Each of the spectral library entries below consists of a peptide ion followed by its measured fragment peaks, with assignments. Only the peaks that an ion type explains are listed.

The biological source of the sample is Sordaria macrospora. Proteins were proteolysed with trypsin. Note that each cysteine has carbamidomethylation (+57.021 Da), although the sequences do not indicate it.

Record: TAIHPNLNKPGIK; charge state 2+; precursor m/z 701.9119
129.102 10 y1-18
130.086 2 y1-17
147.113 3 y1
173.092 7 b2
212.102 2 int PN
223.155 2 int IH-28
235.118 2 int HP
251.151 6 int IH
268.166 3 b3-18
286.175 2 b3
395.240 16 a4
414.269 23 y4
423.234 25 b4
439.228 4 int PNLN
542.360 4 y5
559.328 3 y10^2
567.322 15 int PNLNK
883.528 6 y8
963.574 4 y9-17
980.587 100 y9
989.553 6 b9
1117.632 4 y10
Certainty: confident, 99%

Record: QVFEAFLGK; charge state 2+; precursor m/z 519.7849
72.079 9 imm(V)
84.045 10 imm(E-18)
84.081 13 imm(K-17)
86.097 45 imm(L/I)
101.071 7 a1
102.055 5 imm(E)
120.081 100 imm(F)
129.102 24 y1-18
130.086 6 y1-17
147.113 14 y1
186.123 9 y2-18
187.108 4 y2-17
191.117 6 int AF-28
200.139 43 a2
204.134 40 y2
210.124 19 b2-18
211.108 3 b2-17
219.113 12 int AF
228.134 9 b2
249.123 14 int FE-28
277.119 20 int FE
317.218 24 y3
348.155 21 int FEA
358.174 6 b3-17
464.288 14 y4
486.233 5 b4-18
487.218 7 b4-17
495.221 3 int FEAF
510.778 17 precursor-18^2
535.323 40 y5
557.269 18 b5-18
646.353 7 y6-18
664.365 26 y6
704.337 17 b6-18
811.431 39 y7
Certainty: confident, 99%